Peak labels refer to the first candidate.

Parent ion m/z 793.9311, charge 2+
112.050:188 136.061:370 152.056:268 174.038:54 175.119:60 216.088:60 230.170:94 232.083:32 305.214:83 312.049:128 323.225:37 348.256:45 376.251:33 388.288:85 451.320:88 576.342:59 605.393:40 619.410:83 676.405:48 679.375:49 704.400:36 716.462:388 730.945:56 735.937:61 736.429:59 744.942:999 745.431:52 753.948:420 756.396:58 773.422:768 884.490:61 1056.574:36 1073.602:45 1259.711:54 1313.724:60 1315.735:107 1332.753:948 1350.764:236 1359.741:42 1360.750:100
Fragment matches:
* 305.214 = intact tag
* 451.320 = y1
* 576.342 = b2
* 619.410 = y3
* 676.405 = a3
* 704.400 = b3
* 716.462 = y4
* 744.942 = precursor-H3PO4^2
* 773.422 = b4-H3PO4
Proposed peptides: {"[TMTpro]-DRQS[Phospho]PPAK[TMTpro]": "99%"}
Modifications: a TMTpro tag on the N-terminus, phosphorylation on S4 and a TMTpro tag on K8; Theoretical neutral mass: 1585.8475 Da; Backbone bonds with an ion: 5 of 7; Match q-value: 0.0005; Protein match: Zinc finger CCCH domain-containing protein 18 (Zc3h18, Q0P678); Observed mass: 1585.848 Da; Residues whose order the peaks leave open: D1-R2, P6-A7

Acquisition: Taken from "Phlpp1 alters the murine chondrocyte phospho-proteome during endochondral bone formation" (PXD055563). Derived from Mus musculus. Recorded for this sample: material: chondrocytes; extract: phosphopeptide enriched (Fe-NTA); fraction: 06. Proteins were subjected to digestion with trypsin. Note that the instrument was Orbitrap Fusion Lumos.